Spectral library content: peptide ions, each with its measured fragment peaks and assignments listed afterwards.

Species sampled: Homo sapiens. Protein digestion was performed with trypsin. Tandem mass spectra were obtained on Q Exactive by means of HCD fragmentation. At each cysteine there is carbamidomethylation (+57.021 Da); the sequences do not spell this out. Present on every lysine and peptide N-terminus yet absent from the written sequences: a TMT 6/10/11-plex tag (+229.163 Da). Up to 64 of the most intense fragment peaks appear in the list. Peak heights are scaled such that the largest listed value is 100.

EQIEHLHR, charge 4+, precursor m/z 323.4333
143.110 5
156.077 3
158.093 4 y1-NH3
166.061 4
175.119 29 y1
176.082 6
176.160 1
186.153 3
188.160 3
193.639 3
197.128 6
202.645 22
204.077 1
221.103 21
223.155 5
225.123 1
230.170 40 cleaved tag
234.124 2
237.642 3
244.163 6
247.197 2
248.181 3
249.098 30
250.082 2
251.150 8
252.145 2
258.160 2
266.665 3
267.109 8
267.166 100
269.165 7
278.125 2
281.664 15 y4 2+
294.168 4 y2-H2O
294.184 2
295.152 5 y2-NH3
312.160 1
312.178 31 y2
313.207 11
331.218 8 a1
337.180 12 y5-H2O 2+
341.203 5
344.249 3
346.185 4 y5 2+
358.229 4
359.213 17 b1
362.182 5 int IEH-H2O
369.245 5
370.199 3
376.239 18
380.193 3 int IEH
408.235 2 y3-NH3
424.240 2
425.262 35 y3
459.277 4 a2
469.261 41 b2-H2O
470.293 2
487.271 9 b2
491.225 3
492.290 4
498.288 7
537.324 3
562.321 5 y4
691.363 3 y5
ID confidence: 0.99

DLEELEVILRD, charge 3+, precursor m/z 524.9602
120.081 8
157.108 2
175.119 3
183.113 5
185.165 7 int VI-CO
197.128 3
199.181 5 int IL-CO
201.123 5 int EV-CO
211.108 2 int EV-H2O
213.160 6 int VI
215.139 5 int LE-CO
227.176 4 int IL
229.118 7 int EV
230.081 2
230.170 7 cleaved tag
231.097 2
241.082 2
243.134 7 int LE
248.180 2
253.166 13
270.192 6 int LR
273.119 12 y2-NH3
273.212 3
288.203 5
290.146 9 y2
324.192 2 int LEV-H2O
342.202 5 int LEV
345.197 30 b1
355.281 2
366.250 2
376.276 3
383.276 3 int ILR
386.203 9 y3-NH3
400.276 2
401.287 7
403.230 30 y3
430.287 10 a2
458.281 31 b2
471.313 8
482.346 4 int VILR
499.287 2 y4-NH3
500.355 6
516.314 43 y4
559.329 12 a3
584.398 6
586.323 3
587.324 66 b3
611.387 5
615.382 44 y5
629.397 3
688.371 27 a4
698.356 3 b4-H2O
698.441 8
715.362 4
716.366 100 b4
726.415 10 y6-H2O
744.425 30 y6
783.445 2
801.455 5 a5
811.441 2 b5-H2O
829.451 20 b5
857.506 5 y7
930.501 4 a6
958.493 19 b6
ID confidence: 0.99

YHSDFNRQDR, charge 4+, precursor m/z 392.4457
120.081 38 Imm-F
136.076 13 Imm-Y
149.023 74
157.061 8
157.108 4 y1-H2O
158.092 15 y1-NH3
167.034 7
173.149 5
175.071 5
175.119 61 y1
176.159 4
186.153 4
188.159 5
203.066 5
230.170 100 cleaved tag
232.140 8
235.107 12
235.157 4
248.180 40
251.652 98
265.649 14 b2 2+
273.119 5 y2-NH3
286.163 4
290.145 10 y2
303.177 18
313.221 9
321.681 8
330.233 5
338.182 7
349.213 31
357.674 14 b4-H2O 2+
365.238 46 a1
366.679 14 b4 2+
371.562 69
376.275 4
383.167 5
386.179 4
386.253 4
387.943 9 precursor-H2O 4+
388.194 5 precursor-H2O 4+ iso1
401.176 11 y3-NH3
409.699 4 y6-NH3 2+
416.261 26
418.211 47
446.246 7
452.281 7
475.724 9 y7 2+
477.776 4
478.278 4
478.790 8
479.780 9
502.295 5 a2
519.241 26 y8 2+
530.293 8 b2
531.289 11
557.278 6 y4-NH3
644.373 4
654.296 5
661.303 9
671.322 14 y5-NH3
679.314 5
680.391 7
818.391 6 y6-NH3
863.366 6
ID confidence: 0.99

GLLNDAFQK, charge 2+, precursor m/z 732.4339
120.081 4 Imm-F
136.076 15
173.149 4
175.119 7
183.149 8
186.153 4
188.160 8
201.087 5
211.144 5
230.170 100 cleaved tag
235.118 11
248.181 24
259.197 4 a1
287.191 20 b1
313.244 4
342.270 5
343.254 7
372.281 20 a2
376.275 33 y1
386.260 4
400.276 25 b2
414.291 5
453.272 5
459.314 7
472.323 6
485.365 5 a3
487.308 5 y2-NH3
504.334 12 y2
513.359 10 b3
530.350 9
577.355 7
602.372 16
610.827 8
627.407 7 b4
644.390 9
651.404 10 y3
653.851 5
667.351 4
667.848 54
690.441 6
694.377 7
703.385 20
706.437 16
717.382 45
722.439 21 y4
723.925 4 precursor-NH3 2+
724.422 5 b5-H2O
742.430 36 b5
757.475 5
761.476 5
773.924 17
808.435 29
813.466 10 b6
817.440 18
837.463 4 y5
890.557 4
951.510 8 y6
960.533 8 b7
1064.594 7 y7
1088.594 5 b8
1291.727 4
1305.729 8
1306.737 17
1309.740 13
ID confidence: 0.99

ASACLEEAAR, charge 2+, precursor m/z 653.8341
120.081 2
133.043 3 Imm-C(cam)
135.724 2
136.076 4
138.055 3
143.082 3
155.081 3
158.024 2
158.092 13 y1-NH3
167.055 3
173.149 4
175.119 45 y1
182.369 2
186.153 4
188.160 13
190.065 3
191.167 3
196.073 3
208.344 3
220.694 3
226.118 4
229.167 3
230.170 100 cleaved tag
235.087 3
243.133 3
248.180 29
256.423 3
273.213 17 a1
301.207 14 b1
303.178 7
317.192 8 y3
345.196 13
347.121 4
354.683 3
359.212 8
376.275 30
388.239 13 b2
417.030 3
430.270 5
446.236 12 y4
454.055 3
542.351 4
552.741 3
590.315 5
591.315 13 a4
602.339 7
615.402 4
619.307 22 b4
621.874 16
672.942 4
732.388 14 b5
861.434 18 b6
961.451 14
990.471 15 b7
1006.462 16 y9
1061.517 5 b8
1077.500 8
1148.534 19
1149.517 37
1149.643 10
1150.643 11
1152.535 7
ID confidence: 0.99